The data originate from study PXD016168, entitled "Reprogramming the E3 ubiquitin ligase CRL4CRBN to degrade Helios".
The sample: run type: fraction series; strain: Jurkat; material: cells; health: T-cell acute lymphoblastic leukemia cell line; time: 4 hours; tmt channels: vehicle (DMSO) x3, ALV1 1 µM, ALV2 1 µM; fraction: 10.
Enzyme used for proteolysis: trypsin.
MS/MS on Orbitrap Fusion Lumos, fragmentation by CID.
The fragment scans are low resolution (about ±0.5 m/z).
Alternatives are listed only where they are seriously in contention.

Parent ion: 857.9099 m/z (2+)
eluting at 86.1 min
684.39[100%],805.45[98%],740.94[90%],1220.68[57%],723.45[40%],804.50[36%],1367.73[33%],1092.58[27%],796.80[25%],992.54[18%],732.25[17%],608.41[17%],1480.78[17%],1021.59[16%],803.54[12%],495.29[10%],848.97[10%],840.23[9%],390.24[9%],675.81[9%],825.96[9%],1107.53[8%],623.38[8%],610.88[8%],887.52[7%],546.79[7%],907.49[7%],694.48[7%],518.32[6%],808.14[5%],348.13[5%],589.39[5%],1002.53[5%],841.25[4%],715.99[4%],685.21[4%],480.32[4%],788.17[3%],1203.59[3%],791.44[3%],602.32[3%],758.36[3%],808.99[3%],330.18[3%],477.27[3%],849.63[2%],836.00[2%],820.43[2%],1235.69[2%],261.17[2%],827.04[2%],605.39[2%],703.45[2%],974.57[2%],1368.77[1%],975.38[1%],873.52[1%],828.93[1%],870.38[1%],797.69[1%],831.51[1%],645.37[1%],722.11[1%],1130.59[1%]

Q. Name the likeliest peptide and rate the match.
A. [TMT6plex]-SYQDPSNAQFLES - 0.99

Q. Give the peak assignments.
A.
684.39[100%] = ?,805.45[98%] = ?,740.94[90%] = ?,1220.68[57%] = b9,723.45[40%] = b4,804.50[36%] = ?,1367.73[33%] = b10,1092.58[27%] = b8,796.80[25%] = ?,992.54[18%] = y9,732.25[17%] = ?,608.41[17%] = b3,1480.78[17%] = b11,1021.59[16%] = b7,803.54[12%] = b5-NH3,495.29[10%] = y4,848.97[10%] = parent-H2O^2,840.23[9%] = ?,390.24[9%] = ?,675.81[9%] = ?,825.96[9%] = ?,1107.53[8%] = y10,623.38[8%] = y5,610.88[8%] = ?,887.52[7%] = ?,546.79[7%] = ?,907.49[7%] = b6,694.48[7%] = y6,518.32[6%] = ?,808.14[5%] = ?,348.13[5%] = y3,589.39[5%] = ?,1002.53[5%] = ?,841.25[4%] = ?,715.99[4%] = ?,685.21[4%] = ?,480.32[4%] = b2,788.17[3%] = ?,1203.59[3%] = b9-NH3,791.44[3%] = y7-NH3,602.32[3%] = ?,758.36[3%] = ?,808.99[3%] = ?,330.18[3%] = y3-H2O,477.27[3%] = y4-H2O,849.63[2%] = ?,836.00[2%] = ?,820.43[2%] = b5,1235.69[2%] = y11,261.17[2%] = ?,827.04[2%] = ?,605.39[2%] = y5-H2O,703.45[2%] = ?,974.57[2%] = y9-H2O,1368.77[1%] = b10 isotope,975.38[1%] = ?,873.52[1%] = ?,828.93[1%] = ?,870.38[1%] = ?,797.69[1%] = ?,831.51[1%] = ?,645.37[1%] = ?,722.11[1%] = ?,1130.59[1%] = ?

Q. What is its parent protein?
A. NSFL1 cofactor p47 (NSFL1C, Q9UNZ2), residues 200 to 212.

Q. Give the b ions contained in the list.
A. b2, b3, b4, b5, b6, b7, b8, b9, b10 and b11.